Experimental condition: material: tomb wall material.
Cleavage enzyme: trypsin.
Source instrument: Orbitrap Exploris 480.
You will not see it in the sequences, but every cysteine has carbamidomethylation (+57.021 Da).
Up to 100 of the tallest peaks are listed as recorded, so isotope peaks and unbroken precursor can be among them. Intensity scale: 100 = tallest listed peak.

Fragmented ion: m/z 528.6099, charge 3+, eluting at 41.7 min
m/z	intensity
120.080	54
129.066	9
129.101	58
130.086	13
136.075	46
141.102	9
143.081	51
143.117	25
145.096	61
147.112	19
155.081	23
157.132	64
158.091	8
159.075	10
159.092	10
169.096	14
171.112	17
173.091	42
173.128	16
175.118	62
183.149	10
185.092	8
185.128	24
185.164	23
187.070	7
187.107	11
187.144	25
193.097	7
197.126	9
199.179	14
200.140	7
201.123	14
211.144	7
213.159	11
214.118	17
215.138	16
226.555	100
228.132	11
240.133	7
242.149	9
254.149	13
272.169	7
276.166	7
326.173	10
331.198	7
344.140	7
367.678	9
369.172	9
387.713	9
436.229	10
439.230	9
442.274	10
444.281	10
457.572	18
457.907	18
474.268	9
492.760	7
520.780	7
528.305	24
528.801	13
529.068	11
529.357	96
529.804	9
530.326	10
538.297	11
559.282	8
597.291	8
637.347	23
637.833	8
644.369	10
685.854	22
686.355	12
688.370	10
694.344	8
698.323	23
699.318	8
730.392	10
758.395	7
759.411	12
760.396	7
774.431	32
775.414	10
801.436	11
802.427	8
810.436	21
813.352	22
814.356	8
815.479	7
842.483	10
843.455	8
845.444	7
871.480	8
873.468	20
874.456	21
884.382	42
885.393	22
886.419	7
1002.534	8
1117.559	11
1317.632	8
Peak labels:
ion	m/z
y1 +R	175.118
y2 +T	276.166
y3 +Y	439.230
y4 +V	538.297
y6++ +HV	387.713
y8 +EV	1002.534
y9 +D	1117.559
y9++	559.282
y12++ +PGV	685.854
y12+++	457.572
b2 +AA	143.081
b3 +A	214.118
y1-NH3	158.091
y8-H2O++	492.760
imm Y	136.075
y12+++ iso1	457.907
y12++ iso1	686.355
Sequence: AAAPGVDEVHVVYTR
Certainty: 99%
Other candidates: none found
PTMs: none; Precursor error: -1.6 ppm; Bond coverage: 9 of 14; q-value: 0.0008; Residues the ladder does not order: P4-V6, E8-V9, H10-V11